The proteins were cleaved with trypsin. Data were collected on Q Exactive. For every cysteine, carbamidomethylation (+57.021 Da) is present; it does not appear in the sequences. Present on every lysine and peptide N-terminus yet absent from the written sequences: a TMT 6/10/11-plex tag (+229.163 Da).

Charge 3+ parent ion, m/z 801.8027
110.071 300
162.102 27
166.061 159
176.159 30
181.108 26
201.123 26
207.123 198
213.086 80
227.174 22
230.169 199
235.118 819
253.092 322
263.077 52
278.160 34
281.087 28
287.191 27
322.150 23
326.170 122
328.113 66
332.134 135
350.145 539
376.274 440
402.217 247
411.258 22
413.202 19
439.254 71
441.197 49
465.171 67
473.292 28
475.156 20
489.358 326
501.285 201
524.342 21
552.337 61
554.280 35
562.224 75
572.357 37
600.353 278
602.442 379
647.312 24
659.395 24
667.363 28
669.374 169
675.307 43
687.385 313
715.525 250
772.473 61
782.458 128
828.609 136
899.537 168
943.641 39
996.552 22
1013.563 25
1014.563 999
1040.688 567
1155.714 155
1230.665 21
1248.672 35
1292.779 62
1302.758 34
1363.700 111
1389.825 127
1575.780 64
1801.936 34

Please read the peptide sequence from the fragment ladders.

Precursor m/z 801.8027, charge 3+, neutral mass 2402.386 Da.

y ions read from the C-terminal end; the starting point is water plus a proton (19.018):
y1 376.274: +357.256 = K(+229.16)
y2 489.358: +113.084 = L/I
y3 602.442: +113.084 = L/I
y4 715.525: +113.083 = L/I
y5 828.609: +113.084 = L/I
y6 943.641: +115.032 = D
y7 1040.688: +97.047 = P
y8 1155.714: +115.026 = D
y9 1292.779: +137.065 = H
y10 1389.825: +97.046 = P
Step from the final y ion to the whole peptide (MH+): 1013.57 = residues not identified by this step

b fragments, read from the N-terminus, starting with one proton (1.007):
b1 287.191: +286.184 = G with the terminal +229.16
b2 402.217: +115.026 = D
b3 501.285: +99.068 = V
b4 600.353: +99.068 = V
b5 687.385: +87.032 = S
b7 899.537: +212.152 = perhaps L/I + V (order unknown)
b8 1014.563: +115.026 = D
b10 1248.672: +234.109 = perhaps A + Y, or F + S, or H + P (order unknown)
b11 1363.700: +115.028 = D
b13 1575.780: +212.080 = perhaps D + P (order unknown)
b15 1801.936: +226.156 = possibly L/I + L/I
From the last b ion to the whole peptide (MH+ - H2O): 583.45 = residues not identified by this step

These steps get as far as GDVVS[gap 212.152]DPHDPDLLLLK, leaving the gaps open. Each L may be isoleucine.

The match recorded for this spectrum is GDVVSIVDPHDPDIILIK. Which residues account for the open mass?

Gap 212.152 -> IV (212.152)
Whole peptide: calculated 2402.383 Da, measured 2402.386.

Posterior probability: 99%
Identified fragments: 376.274 y1, 489.358 y2, 602.442 y3, 715.525 y4, 828.609 y5, 943.641 y6, 1040.688 y7, 1155.714 y8, 1292.779 y9, 1389.825 y10, 287.191 b1, 402.217 b2, 501.285 b3, 600.353 b4, 687.385 b5, 899.537 b7, 1014.563 b8, 1248.672 b10, 1363.700 b11, 1575.780 b13, 1801.936 b15, 669.374 b5-H2O, 782.458 b6-H2O, 996.552 b8-H2O, 1230.665 b10-H2O, 473.292 a3, 572.357 a4, 659.395 a5, 201.123 int SI, 207.123 int PH-CO, 213.086 int DP, 227.174 int II, 235.118 int PH, 253.092 int HD, 326.170 int PDI, 328.113 int DPD, 350.145 int DPH, 439.254 int PDII, 441.197 int DPDI, 465.171 int DPHD, 552.337 int PDIIL, 562.224 int PHDPD, 675.307 int PHDPDI, 110.071 imm H, 230.169 tag ion